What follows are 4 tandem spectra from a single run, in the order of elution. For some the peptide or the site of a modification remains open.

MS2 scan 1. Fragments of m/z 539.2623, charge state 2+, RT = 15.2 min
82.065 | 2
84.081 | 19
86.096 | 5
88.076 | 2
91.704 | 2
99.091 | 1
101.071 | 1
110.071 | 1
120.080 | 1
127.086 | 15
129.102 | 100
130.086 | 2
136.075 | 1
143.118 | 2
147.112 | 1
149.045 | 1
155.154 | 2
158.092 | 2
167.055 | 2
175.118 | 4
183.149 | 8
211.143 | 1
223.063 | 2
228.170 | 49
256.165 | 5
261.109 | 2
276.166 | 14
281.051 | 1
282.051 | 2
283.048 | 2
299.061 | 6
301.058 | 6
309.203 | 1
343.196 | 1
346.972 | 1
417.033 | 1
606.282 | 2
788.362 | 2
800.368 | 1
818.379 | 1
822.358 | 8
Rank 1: (+57.02)-VVSETNDTR
Est. probability: 0.60
Precursor neutral mass: 1076.510 Da
Peak identities: a1 at 129.102, y1-NH3 at 158.092, y1 at 175.118, a2 at 228.170, b2 at 256.165, y2 at 276.166, b3 at 343.196, y5 at 606.282, y7 at 822.358

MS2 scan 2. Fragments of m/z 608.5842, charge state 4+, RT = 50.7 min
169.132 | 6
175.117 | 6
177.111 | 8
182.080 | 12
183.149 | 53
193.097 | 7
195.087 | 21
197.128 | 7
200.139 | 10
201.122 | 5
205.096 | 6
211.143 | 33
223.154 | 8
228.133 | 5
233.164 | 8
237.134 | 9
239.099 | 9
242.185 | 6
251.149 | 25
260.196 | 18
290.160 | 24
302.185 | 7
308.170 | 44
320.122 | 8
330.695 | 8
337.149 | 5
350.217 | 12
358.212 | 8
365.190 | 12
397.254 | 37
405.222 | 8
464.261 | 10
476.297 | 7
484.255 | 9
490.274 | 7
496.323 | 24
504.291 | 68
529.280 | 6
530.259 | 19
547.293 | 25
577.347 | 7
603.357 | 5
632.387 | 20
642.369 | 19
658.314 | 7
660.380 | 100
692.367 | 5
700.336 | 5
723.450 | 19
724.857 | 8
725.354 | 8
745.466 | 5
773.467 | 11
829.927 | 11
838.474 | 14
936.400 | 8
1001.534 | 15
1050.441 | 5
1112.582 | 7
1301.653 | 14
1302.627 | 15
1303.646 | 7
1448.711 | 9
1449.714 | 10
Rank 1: HGIPVVGIPLFGDQYDNIVHLK
Est. probability: 0.99
PTMs: none | Elemental formula: C114H175N29O30 | Mass error: +0.7 ppm | Precursor neutral mass: 2430.308 Da | Order taken from the database: H1-G2, P9-L10, G12-Q14, N17-I18, L21-K22
Peak identities: int PV-CO at 169.132, int IP-CO at 183.149, b2 at 195.087, int PV at 197.128, int NI-CO at 200.139, int FG at 205.096, int IP at 211.143, int HL-CO at 223.154, int NI at 228.133, int VH at 237.134, y2-H2O at 242.185, int HL at 251.149, y2 at 260.196, b3-H2O at 290.160, b6 2+ at 302.185, b3 at 308.170, int FGD at 320.122, b7 2+ at 330.695, int IVH at 350.217, int PLF at 358.212, y3 at 397.254, b4 at 405.222, int NIVH at 464.261, a5 at 476.297, y4 at 496.323, b5 at 504.291, int PLFGD at 530.259, b6 at 603.357, a7 at 632.387, b7-H2O at 642.369, int PLFGDQ at 658.314, b7 at 660.380, y6 at 723.450, y12 2+ at 724.857, y12 2+ isotope at 725.354, a8 at 745.466, b8 at 773.467, y14 2+ at 829.927, y7 at 838.474, y8 at 1001.534, y11 at 1301.653, y12 at 1448.711, y12 isotope at 1449.714

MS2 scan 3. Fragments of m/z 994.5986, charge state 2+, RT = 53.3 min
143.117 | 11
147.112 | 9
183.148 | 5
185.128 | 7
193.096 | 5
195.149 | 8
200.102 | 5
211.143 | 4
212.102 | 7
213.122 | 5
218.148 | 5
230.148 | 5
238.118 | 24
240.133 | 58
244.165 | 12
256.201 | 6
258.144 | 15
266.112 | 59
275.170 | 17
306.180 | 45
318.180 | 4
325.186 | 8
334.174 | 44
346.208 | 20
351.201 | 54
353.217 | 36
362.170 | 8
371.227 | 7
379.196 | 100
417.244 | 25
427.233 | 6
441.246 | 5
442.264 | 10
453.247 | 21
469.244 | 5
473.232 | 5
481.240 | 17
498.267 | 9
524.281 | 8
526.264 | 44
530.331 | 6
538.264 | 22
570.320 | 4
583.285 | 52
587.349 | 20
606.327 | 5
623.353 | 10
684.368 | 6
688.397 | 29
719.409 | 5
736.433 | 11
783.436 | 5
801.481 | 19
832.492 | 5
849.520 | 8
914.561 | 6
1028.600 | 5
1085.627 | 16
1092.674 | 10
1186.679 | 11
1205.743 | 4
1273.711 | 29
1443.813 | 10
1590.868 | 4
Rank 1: (+57.02)-VTIAQGGVLPNIQAVLLPK
Est. probability: 0.75
Precursor neutral mass: 1987.183 Da
Peak identities: y1 at 147.112, a2 at 230.148, b2-H2O at 240.133, y2 at 244.165, b2 at 258.144, b3-H2O at 353.217, b3 at 371.227, b4 at 442.264, b5 at 570.320, b7 at 684.368, b8 at 783.436, y10 at 1092.674

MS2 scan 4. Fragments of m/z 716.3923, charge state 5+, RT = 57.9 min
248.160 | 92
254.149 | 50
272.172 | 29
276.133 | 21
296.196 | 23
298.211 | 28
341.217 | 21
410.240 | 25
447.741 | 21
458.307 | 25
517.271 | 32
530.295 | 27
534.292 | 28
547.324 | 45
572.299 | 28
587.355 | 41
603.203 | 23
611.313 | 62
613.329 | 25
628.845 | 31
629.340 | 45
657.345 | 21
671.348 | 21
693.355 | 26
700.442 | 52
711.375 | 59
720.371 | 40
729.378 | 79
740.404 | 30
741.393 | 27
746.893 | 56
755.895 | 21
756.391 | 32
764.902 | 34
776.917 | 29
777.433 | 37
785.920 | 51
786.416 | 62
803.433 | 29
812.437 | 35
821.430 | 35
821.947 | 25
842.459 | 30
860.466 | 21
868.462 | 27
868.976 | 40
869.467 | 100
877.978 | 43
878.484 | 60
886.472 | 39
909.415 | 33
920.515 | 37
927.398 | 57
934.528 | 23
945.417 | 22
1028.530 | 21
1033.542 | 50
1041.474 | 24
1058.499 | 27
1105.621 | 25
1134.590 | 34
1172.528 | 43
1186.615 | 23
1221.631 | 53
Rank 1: IIAPPERKYSVWIGGSILASLSTFQQM(+57.02)WITK
Est. probability: 0.35
Precursor neutral mass: 3576.925 Da
Peak identities: y2 at 248.160, b3 at 298.211, y4-NH3 at 530.295, y4 at 547.324, y9-H2O 2+ at 611.313, y11-H2O 2+ at 711.375, y11 2+ at 720.371, b13 2+ at 777.433, b16-H2O 2+ at 868.976, b16-NH3 2+ at 869.467, b16 2+ at 877.978, b16 2+ isotope at 878.484, b17 2+ at 934.528, y9-H2O at 1221.631

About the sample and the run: Runs compare knockout and wild-type samples across two acquisition batches. The later batch pairs liver and lung samples from individual knockout and wild-type animals; the earlier batch splits samples into H and L groups. Digestion enzyme: trypsin. MS2 fragmentation method: HCD.